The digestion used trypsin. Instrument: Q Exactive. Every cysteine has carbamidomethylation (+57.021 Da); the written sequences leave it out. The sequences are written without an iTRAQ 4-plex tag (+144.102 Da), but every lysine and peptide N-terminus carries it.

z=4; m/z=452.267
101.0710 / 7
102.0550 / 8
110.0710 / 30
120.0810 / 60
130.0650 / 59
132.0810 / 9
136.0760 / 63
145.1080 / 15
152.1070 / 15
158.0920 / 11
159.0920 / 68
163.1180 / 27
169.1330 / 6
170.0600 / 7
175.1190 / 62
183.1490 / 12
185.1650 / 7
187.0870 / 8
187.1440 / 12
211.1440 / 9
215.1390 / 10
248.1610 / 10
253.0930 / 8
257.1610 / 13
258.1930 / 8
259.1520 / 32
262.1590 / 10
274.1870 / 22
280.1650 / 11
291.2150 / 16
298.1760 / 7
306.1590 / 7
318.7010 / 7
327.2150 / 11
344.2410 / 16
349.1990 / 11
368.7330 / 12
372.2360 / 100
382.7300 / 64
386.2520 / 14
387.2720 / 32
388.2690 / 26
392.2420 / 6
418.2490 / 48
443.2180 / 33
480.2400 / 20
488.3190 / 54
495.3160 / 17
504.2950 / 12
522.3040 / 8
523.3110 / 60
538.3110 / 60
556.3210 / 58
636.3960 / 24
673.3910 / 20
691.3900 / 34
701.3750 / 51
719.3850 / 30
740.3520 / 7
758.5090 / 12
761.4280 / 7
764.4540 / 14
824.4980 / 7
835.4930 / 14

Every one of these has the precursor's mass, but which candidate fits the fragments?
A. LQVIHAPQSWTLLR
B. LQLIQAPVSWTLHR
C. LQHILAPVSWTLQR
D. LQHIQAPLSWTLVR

D, LQHIQAPLSWTLVR. The matched b and y ions number 3 for A, 3 for B, 7 for C and 15 for D.

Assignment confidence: 0.99
Peaks accounted for:
159.0920	imm. W
382.7300	b5 2+
175.1190	y1
523.3110	b3
488.3190	y4
418.2490	b6 2+
387.2720	y3
110.0710	imm. H
636.3960	b4
274.1870	y2
495.3160	a3
145.1080	intact tag
835.4930	b6
764.4540	b5
386.2520	b2
257.1610	y2-NH3
280.1650	internal-PLS-H2O
158.0920	y1-NH3
262.1590	b3 2+
258.1930	b1
761.4280	y6
298.1760	internal-PLS
318.7010	b4 2+
101.0710	imm. Q